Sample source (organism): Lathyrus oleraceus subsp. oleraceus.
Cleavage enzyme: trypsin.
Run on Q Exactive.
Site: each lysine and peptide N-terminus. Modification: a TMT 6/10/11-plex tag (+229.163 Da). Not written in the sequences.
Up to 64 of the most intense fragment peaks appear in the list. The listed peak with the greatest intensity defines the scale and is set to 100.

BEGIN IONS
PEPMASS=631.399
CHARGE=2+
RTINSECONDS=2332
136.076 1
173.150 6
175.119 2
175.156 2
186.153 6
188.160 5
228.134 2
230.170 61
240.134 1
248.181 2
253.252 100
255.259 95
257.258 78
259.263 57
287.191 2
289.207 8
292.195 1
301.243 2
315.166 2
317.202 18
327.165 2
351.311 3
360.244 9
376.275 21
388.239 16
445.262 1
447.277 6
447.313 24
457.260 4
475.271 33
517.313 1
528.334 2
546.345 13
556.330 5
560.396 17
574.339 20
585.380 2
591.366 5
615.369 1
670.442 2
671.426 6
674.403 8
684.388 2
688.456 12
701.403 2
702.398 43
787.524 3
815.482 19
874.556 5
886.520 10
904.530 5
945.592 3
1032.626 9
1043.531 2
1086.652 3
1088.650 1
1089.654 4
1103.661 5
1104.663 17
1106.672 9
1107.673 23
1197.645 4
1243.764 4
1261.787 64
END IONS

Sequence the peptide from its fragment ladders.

The 2+ precursor at m/z 631.399 corresponds to a neutral mass of 1260.783 Da.

y ladder, starting at 19.018 for water plus a proton, read from the C-terminus:
y1 376.275: +357.257 = K(+229.16)
y2 447.313: +71.038 = A
y3 560.396: +113.083 = L/I
y4 688.456: +128.060 = Q
y5 787.524: +99.068 = V
y6 874.556: +87.032 = S
y7 945.592: +71.036 = A
MH+ minus the last y ion: 316.20 = S with the terminal +229.16

b series, N-terminal end first, starting from the mass of a proton (1.007):
b1 317.202: +316.195 = S with the terminal +229.16
b2 388.239: +71.037 = A
b3 475.271: +87.032 = S
b4 574.339: +99.068 = V
b5 702.398: +128.059 = Q
b6 815.482: +113.084 = L/I
b7 886.520: +71.038 = A
The last b ion falls 357.26 short of MH+ minus water, which corresponds to K(+229.16)

SASVQLAK, calculated mass 1260.781 Da, is the peptide that was matched. Telling L from I takes more than these masses.

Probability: 99%
Peak identities: intact tag (230.17); a1 (289.21); int. SVQ (315.17); b1 (317.20); a2 (360.24); y1 (376.28); b2 (388.24); a3 (447.28); y2 (447.31); b3-H2O (457.26); b3 (475.27); a4 (546.35); b4-H2O (556.33); y3 (560.40); b4 (574.34); y4-H2O (670.44); y4-NH3 (671.43); a5 (674.40); b5-H2O (684.39); y4 (688.46); b5 (702.40); y5 (787.52); b6 (815.48); y6 (874.56); b7 (886.52); y7 (945.59); parent (1261.79)